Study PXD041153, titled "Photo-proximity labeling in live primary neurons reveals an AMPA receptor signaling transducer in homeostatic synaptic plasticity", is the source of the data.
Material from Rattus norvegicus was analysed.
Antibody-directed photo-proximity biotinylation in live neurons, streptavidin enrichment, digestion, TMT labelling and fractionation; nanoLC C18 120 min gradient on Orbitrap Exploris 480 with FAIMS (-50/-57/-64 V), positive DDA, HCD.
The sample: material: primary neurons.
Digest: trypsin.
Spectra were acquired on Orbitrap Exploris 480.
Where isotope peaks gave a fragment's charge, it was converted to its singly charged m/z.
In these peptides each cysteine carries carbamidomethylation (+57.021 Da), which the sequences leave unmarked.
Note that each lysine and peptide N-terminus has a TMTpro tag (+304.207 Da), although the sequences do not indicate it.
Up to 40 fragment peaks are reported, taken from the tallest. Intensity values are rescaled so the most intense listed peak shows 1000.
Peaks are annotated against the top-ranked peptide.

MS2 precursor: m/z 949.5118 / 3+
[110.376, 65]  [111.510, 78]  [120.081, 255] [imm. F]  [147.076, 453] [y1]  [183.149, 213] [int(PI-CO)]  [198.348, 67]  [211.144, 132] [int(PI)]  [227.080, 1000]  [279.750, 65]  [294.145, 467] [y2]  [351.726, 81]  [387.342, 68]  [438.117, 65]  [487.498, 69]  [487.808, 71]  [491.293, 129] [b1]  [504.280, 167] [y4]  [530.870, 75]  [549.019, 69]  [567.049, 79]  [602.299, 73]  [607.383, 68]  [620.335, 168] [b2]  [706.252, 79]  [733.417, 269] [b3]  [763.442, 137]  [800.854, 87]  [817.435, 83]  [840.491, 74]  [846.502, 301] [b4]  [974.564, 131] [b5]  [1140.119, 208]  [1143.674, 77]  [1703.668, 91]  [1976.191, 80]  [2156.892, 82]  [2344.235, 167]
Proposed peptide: WELLQQM(ox)NVGTRPINLEPIFQ
How sure: 0.80
Other contenders: WELLQQMNVGTRP(ox)INLEPIFQ (0.05)
Too few site-determining ions to place the modification firmly.
Protein match: Keratin, type II cytoskeletal 2 epidermal (KRT2, P35908) | Position in protein: 210-230 | Organism: Homo sapiens